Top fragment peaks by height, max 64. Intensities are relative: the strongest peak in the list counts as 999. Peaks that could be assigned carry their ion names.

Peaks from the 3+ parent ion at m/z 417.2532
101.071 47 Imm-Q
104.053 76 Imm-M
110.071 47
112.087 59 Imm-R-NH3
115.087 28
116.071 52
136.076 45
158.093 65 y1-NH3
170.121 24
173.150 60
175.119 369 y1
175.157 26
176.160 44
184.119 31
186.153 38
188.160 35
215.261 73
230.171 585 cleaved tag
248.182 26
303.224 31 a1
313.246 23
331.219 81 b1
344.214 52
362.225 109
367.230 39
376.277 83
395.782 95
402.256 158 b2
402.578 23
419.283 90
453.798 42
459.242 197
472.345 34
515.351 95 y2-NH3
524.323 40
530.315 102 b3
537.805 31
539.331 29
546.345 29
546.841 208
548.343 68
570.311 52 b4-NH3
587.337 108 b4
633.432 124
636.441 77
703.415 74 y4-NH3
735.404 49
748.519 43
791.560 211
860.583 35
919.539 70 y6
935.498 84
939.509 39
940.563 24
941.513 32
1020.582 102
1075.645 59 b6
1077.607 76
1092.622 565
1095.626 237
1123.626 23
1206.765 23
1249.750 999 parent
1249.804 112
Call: (tmt)-TAQGMK(tmt)R (95%)
PTMs: a TMT 6/10/11-plex tag on the N-terminus and a TMT 6/10/11-plex tag on K6 | Calculated mass: 1248.7378 Da | Cleavages seen: 5 of 6 | Protein match: Small ribosomal subunit protein uS5m (MRPS5, P82675) | Protein positions: 413-419 | Protein's organism: Homo sapiens

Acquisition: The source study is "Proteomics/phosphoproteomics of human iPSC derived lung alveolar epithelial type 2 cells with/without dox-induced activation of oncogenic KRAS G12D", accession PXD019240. Species of origin: Homo sapiens. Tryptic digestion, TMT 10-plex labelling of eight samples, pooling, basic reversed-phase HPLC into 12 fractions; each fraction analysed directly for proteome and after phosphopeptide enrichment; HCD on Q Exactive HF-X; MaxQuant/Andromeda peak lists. Conditions of this sample: strain: iPSC line with NKX2-1 GFP and SFTPC tdTomato reporters; material: iPSC-derived alveolar epithelial type 2 cells; genotype: doxycycline-inducible KRAS G12D in AAVS1; extract: whole proteome; tmt mix: doxycycline vs vehicle. The proteins were cleaved with trypsin. Acquisition instrument: Q Exactive HF-X. Charge deconvolution was applied to those fragments whose charge was readable.